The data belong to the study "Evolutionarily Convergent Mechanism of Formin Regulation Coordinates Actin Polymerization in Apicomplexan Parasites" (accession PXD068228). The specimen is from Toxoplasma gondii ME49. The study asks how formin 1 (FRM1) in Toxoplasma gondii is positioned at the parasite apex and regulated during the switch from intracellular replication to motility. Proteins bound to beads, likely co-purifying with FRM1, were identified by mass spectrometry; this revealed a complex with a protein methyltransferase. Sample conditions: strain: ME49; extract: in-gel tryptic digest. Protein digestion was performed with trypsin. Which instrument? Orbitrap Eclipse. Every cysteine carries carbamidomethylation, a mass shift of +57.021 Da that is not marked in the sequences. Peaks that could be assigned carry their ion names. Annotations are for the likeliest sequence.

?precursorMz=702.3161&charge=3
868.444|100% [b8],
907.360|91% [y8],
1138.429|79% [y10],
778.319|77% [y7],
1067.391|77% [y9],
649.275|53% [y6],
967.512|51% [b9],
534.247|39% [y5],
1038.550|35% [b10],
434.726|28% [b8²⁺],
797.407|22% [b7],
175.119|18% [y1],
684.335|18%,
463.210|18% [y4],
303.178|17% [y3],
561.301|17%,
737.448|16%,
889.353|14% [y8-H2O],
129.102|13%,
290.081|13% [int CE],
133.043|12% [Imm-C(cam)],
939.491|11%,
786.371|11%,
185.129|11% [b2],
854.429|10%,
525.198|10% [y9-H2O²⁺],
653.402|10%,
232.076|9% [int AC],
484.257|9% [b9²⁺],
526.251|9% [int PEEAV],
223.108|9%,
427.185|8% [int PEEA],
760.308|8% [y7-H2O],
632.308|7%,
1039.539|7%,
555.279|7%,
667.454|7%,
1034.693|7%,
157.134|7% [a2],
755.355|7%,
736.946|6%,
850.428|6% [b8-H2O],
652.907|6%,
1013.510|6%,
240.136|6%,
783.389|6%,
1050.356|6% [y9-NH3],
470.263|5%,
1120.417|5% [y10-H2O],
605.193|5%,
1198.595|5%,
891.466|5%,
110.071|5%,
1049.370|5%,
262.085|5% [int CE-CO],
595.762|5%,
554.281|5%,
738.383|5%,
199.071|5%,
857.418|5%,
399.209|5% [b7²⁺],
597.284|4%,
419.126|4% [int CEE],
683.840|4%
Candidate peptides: {"LAEKPEEAVACEEDACGAR": "99%"}
PTMs: only the fixed ones | Chemical formula: C84H137N25O34S2 | Calculated mass: 2103.9201 Da | Explained intensity: 77% | Source protein: Uncharacterized protein (TGME49_235670, S8ETH0) | Position in protein: 473-491 | Species: Toxoplasma gondii | Order not fixed by the main ion series: L1-A2, E3-E7, G17-A18